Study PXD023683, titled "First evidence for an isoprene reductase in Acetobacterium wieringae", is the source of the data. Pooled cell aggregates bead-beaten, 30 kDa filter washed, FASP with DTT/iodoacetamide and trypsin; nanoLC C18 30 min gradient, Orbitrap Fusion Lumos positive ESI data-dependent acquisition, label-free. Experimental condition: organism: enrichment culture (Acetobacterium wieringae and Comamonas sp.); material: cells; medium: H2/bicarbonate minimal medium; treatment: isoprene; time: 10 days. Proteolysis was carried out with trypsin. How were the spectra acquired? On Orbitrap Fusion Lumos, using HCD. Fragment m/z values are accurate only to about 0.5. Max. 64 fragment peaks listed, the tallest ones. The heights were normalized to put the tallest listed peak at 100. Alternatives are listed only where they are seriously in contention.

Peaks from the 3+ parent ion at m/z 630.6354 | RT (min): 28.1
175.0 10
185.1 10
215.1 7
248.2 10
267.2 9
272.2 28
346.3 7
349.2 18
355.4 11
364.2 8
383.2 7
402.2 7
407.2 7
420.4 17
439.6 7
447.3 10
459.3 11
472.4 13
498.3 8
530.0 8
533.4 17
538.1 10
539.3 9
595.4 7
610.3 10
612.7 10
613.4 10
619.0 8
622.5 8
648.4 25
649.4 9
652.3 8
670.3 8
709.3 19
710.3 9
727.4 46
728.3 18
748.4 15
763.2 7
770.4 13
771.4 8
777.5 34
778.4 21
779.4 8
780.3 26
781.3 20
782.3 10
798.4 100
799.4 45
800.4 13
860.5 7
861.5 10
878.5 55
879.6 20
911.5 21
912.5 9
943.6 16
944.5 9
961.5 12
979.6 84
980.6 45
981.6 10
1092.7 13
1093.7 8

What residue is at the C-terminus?
K, that is, lysine.

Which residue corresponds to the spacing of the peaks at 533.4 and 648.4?
The gap amounts to 115.0; the matching residue is aspartate (D) at residue mass 115.0.

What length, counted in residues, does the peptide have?
A total of 18 residues.

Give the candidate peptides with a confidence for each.
EHGTMNGAITTEDIATTK [0.99]

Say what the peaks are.
248.2 -> y2, 349.2 -> y3, 420.4 -> y4, 533.4 -> y5, 648.4 -> y6, 777.5 -> y7, 878.5 -> y8, 979.6 -> y9, 1092.7 -> y10, 267.2 -> b2, 670.3 -> b6, 727.4 -> b7, 364.2 -> b7 2+, 798.4 -> b8, 911.5 -> b9, 402.2 -> y4-H2O, 860.5 -> y8-H2O, 861.5 -> y8-NH3, 961.5 -> y9-H2O, 407.2 -> b4-H2O, 652.3 -> b6-H2O, 709.3 -> b7-H2O, 780.3 -> b8-H2O, 447.3 -> b9-H2O 2+, 649.4 -> y6 13C, 710.3 -> b7-H2O 13C, 728.3 -> b7 13C, 778.4 -> y7 13C, 799.4 -> b8 13C, 879.6 -> y8 13C, 912.5 -> b9 13C, 980.6 -> y9 13C, 1093.7 -> y10 13C

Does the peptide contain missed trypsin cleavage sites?
Zero missed sites.

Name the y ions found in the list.
y2, y3, y4, y5, y6, y7, y8, y9 and y10.

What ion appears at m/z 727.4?
The ion observed at m/z 727.4 is b7. It represents the first 7 residues (EHGTMNG), charge 1+.

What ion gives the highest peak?
m/z 798.4, ion b8, the first 8 residues (EHGTMNGA), charge 1+.